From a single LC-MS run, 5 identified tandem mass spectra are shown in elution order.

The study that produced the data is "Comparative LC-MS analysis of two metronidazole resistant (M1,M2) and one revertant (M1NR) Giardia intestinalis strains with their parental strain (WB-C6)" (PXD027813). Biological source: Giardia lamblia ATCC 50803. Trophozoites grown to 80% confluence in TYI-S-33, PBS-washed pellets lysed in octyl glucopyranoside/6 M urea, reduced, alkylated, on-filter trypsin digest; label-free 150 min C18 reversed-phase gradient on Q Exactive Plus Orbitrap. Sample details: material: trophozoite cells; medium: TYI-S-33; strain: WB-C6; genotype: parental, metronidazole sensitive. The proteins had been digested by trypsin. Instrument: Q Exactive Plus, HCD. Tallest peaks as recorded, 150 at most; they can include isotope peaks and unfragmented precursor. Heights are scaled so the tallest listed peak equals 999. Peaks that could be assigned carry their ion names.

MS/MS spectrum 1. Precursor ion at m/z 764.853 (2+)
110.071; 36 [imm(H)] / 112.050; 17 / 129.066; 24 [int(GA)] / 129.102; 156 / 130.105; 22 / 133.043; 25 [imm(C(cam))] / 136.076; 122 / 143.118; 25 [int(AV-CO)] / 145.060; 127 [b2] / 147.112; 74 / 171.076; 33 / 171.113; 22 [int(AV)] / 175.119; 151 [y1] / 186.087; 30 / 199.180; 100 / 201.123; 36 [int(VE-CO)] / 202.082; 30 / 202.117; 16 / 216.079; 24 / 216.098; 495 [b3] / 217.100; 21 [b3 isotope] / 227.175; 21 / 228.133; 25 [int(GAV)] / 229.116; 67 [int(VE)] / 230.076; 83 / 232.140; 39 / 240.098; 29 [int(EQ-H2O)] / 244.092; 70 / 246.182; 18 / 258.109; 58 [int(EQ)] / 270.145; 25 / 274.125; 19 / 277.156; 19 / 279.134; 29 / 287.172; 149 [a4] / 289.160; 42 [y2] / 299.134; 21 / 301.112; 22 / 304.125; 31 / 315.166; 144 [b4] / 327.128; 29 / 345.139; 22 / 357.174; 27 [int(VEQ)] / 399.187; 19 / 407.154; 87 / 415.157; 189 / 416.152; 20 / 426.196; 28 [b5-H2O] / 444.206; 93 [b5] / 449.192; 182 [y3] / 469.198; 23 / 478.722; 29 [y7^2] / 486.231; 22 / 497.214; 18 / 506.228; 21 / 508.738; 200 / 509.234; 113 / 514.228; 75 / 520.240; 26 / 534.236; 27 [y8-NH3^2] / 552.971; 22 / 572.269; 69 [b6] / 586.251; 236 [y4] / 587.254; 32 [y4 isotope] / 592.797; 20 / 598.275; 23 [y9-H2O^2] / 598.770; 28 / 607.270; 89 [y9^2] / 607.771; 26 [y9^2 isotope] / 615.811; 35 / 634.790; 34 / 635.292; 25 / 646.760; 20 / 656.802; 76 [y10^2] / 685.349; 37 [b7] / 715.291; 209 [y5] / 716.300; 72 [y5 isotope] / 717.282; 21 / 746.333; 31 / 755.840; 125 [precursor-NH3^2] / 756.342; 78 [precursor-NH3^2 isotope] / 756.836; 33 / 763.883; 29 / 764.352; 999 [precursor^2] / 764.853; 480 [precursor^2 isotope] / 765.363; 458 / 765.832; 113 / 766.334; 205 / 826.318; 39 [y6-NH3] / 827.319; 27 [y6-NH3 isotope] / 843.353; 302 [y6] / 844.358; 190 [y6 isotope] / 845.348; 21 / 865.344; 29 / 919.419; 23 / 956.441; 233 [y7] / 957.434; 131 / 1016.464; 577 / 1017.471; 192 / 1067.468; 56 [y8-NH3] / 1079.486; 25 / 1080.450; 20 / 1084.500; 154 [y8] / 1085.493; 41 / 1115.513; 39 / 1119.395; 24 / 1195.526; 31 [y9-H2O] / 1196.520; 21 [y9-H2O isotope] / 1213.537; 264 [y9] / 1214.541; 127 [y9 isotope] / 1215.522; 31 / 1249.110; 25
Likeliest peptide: SGAVEQLQEHC(+57.02)NR with an M+1 precursor
Match probability: 0.99

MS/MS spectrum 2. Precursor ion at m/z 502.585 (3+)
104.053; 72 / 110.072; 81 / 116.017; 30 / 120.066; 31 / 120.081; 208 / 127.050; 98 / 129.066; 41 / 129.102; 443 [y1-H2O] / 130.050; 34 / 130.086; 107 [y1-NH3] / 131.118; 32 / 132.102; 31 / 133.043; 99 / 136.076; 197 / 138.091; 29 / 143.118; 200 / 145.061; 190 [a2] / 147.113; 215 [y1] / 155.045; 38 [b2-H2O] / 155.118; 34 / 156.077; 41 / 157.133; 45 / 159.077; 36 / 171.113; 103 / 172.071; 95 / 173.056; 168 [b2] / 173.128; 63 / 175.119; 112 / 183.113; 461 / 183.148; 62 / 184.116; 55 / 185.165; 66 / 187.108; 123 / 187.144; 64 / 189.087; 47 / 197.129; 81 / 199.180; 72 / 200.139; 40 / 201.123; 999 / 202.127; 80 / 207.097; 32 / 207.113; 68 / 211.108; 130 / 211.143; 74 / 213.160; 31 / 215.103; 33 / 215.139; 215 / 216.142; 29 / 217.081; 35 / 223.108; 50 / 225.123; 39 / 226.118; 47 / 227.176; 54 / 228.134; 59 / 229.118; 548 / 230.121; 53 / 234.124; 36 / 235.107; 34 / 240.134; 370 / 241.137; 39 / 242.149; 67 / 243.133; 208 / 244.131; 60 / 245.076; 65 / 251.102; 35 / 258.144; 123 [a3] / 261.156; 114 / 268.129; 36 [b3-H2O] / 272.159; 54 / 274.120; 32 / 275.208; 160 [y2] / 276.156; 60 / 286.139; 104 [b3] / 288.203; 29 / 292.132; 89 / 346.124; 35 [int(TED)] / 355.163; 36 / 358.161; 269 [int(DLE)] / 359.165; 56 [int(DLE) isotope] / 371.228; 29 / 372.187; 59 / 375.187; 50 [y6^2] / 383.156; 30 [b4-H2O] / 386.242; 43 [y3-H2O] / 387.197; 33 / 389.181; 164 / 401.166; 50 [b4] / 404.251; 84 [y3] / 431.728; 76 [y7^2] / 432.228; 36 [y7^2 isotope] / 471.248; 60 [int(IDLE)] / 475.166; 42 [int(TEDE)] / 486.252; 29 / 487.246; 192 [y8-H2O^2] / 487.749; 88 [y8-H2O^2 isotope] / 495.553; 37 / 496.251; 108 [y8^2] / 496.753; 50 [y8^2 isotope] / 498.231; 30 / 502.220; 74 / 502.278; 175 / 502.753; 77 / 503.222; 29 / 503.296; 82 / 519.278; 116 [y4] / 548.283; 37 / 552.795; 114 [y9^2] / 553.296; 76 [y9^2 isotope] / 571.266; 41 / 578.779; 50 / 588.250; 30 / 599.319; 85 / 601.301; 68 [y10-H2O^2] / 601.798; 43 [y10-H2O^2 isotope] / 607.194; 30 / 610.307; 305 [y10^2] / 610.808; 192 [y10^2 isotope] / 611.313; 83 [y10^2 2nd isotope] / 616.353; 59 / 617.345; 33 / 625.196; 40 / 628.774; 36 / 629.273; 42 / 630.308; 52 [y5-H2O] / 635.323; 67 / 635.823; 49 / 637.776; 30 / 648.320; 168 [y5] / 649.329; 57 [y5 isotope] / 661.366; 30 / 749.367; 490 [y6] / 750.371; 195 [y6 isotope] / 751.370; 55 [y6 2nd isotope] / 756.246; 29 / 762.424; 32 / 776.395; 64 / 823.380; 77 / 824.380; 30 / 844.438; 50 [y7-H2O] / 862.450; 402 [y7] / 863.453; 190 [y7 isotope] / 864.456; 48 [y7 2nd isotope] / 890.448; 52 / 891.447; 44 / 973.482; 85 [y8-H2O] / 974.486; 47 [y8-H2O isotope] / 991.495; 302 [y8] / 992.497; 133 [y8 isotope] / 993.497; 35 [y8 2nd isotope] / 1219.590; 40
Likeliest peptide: DGIDLELTEDEKK with an M+1 precursor
Match probability: 0.99

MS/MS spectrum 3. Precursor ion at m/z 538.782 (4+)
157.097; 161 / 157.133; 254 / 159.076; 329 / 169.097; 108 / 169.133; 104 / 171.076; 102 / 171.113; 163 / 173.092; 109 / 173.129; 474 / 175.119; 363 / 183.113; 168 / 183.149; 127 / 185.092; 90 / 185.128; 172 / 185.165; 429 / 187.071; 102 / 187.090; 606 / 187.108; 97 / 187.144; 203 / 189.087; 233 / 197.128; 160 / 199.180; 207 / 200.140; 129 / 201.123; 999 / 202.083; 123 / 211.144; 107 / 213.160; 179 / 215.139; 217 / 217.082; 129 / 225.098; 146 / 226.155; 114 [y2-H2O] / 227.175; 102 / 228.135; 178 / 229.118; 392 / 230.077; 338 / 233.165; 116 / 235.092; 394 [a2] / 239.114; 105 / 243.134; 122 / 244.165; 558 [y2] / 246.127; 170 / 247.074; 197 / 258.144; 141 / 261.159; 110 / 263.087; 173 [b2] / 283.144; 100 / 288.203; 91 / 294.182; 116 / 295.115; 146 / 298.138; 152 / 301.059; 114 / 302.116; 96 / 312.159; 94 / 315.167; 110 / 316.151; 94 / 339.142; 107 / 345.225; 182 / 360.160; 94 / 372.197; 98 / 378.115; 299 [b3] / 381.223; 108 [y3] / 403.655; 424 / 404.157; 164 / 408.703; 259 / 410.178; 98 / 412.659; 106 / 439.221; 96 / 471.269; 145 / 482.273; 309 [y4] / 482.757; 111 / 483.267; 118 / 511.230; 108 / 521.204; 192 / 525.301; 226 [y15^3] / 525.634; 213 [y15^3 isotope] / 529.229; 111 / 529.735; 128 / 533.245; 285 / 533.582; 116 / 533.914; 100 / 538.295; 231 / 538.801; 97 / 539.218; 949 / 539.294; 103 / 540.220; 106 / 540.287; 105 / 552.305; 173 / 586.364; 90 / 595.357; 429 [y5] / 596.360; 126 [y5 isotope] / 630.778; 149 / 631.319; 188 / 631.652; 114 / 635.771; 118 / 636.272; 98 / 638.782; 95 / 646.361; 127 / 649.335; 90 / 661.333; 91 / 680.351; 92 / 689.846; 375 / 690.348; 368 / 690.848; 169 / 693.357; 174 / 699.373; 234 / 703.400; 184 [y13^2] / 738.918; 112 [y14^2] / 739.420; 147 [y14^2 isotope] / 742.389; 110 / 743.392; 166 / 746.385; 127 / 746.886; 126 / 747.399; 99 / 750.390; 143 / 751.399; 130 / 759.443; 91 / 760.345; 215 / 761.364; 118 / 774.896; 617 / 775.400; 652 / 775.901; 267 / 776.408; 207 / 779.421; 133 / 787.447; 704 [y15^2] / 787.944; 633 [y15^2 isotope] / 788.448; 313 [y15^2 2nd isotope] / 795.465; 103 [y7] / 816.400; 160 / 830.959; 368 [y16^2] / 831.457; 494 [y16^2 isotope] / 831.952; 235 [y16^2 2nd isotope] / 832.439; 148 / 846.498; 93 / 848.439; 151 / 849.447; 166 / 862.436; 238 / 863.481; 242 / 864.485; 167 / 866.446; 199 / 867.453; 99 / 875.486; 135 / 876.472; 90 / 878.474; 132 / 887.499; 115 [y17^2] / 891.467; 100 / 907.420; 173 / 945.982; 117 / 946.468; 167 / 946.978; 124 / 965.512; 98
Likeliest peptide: MMDLSPANRPTAASLLTHPK with an M+1 precursor
Match probability: 0.99

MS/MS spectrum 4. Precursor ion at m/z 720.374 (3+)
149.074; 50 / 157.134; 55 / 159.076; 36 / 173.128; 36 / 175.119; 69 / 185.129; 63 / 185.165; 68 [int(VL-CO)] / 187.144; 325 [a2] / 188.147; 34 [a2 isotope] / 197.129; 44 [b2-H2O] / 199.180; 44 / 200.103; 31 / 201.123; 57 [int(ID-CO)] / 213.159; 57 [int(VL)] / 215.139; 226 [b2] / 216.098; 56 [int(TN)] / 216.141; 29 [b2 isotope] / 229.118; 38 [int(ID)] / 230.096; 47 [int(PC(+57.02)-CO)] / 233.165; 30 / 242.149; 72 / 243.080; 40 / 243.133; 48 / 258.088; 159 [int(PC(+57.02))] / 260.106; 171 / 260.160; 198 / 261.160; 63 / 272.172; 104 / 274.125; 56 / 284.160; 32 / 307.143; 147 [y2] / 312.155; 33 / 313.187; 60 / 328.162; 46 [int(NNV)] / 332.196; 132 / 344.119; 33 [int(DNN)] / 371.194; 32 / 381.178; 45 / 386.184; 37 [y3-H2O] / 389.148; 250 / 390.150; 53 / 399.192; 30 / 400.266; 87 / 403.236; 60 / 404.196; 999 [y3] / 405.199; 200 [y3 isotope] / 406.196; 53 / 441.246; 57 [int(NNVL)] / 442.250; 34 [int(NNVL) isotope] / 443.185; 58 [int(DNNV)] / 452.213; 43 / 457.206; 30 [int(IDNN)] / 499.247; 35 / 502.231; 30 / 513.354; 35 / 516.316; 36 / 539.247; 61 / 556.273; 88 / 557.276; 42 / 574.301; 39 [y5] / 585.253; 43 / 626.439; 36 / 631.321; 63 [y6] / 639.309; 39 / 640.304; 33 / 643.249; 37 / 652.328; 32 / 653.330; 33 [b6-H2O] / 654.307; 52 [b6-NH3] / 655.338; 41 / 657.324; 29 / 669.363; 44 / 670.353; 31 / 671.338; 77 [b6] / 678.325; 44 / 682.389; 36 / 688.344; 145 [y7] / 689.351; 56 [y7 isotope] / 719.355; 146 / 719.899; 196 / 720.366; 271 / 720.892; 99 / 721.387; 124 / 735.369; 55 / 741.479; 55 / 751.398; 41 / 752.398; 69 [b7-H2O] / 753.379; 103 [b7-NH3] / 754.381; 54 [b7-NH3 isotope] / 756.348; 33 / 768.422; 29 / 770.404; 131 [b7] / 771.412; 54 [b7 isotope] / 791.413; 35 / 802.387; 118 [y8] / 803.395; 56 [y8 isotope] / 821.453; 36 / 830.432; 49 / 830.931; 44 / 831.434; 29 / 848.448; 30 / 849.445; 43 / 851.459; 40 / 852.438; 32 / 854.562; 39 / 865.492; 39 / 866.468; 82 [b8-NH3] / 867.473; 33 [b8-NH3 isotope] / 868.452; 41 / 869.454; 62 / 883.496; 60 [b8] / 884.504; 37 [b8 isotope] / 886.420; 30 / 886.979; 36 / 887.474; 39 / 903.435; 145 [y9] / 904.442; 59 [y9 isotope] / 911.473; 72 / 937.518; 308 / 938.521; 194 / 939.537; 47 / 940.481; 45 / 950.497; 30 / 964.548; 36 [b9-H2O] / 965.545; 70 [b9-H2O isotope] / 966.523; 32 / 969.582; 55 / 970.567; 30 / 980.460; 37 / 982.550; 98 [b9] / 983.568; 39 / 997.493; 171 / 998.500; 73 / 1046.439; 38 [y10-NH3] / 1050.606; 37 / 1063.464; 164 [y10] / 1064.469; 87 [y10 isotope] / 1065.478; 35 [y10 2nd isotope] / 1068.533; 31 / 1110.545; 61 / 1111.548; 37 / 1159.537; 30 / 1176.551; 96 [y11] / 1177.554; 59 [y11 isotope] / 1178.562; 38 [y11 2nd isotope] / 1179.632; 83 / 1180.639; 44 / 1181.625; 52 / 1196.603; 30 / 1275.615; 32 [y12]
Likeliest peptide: TLIDNNVLVIC(+57.02)TNGGGIPC(+57.02)K with an M+1 precursor
Match probability: 0.99

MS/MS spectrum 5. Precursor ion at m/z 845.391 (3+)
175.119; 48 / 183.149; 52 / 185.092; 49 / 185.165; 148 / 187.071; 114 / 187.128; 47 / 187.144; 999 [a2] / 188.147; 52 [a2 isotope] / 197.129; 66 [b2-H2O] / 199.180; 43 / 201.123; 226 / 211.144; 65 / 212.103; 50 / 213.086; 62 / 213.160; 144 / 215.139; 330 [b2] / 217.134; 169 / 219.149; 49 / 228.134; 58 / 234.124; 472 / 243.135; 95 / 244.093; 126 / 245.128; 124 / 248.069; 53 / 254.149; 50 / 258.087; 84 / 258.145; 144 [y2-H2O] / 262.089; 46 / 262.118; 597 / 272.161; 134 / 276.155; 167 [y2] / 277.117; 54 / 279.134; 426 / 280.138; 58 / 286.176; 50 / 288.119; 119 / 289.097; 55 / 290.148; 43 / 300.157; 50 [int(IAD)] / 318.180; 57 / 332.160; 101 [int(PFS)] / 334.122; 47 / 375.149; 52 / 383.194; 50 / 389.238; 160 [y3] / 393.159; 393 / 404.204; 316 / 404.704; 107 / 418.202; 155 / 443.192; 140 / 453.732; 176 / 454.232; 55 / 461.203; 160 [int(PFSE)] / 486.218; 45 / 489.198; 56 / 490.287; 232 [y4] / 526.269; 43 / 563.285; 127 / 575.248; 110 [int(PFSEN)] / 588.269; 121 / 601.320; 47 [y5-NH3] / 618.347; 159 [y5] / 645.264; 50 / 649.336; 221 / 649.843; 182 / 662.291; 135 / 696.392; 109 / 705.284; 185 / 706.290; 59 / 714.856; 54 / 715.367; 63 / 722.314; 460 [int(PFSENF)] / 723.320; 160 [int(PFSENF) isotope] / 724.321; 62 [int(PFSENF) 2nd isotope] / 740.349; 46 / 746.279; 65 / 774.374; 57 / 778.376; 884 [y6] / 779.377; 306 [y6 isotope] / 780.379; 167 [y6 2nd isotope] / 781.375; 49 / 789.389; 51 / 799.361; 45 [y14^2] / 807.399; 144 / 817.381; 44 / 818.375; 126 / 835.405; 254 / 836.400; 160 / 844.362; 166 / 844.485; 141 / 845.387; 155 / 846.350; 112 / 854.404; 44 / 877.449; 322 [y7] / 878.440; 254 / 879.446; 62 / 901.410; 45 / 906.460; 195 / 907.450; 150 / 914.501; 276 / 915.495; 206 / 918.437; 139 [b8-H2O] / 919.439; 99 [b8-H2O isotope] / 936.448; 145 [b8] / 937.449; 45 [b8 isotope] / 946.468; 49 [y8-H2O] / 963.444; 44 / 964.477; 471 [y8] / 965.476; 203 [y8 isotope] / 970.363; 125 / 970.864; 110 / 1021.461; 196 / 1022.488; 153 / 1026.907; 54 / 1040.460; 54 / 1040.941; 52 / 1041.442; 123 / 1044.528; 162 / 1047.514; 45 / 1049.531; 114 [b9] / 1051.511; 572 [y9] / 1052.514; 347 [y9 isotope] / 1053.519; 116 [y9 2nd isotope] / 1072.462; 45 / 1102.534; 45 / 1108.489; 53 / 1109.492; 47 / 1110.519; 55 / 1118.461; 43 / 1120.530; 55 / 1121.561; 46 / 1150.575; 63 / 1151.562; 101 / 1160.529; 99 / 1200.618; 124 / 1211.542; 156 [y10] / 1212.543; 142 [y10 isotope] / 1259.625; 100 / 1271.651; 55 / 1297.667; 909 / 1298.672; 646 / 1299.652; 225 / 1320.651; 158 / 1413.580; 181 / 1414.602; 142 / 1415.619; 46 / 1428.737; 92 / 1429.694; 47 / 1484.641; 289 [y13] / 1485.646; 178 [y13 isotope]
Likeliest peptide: TLPFSENFIADSC(+57.02)SSVC(+57.02)QTLEK with an M+1 precursor
Match probability: 0.99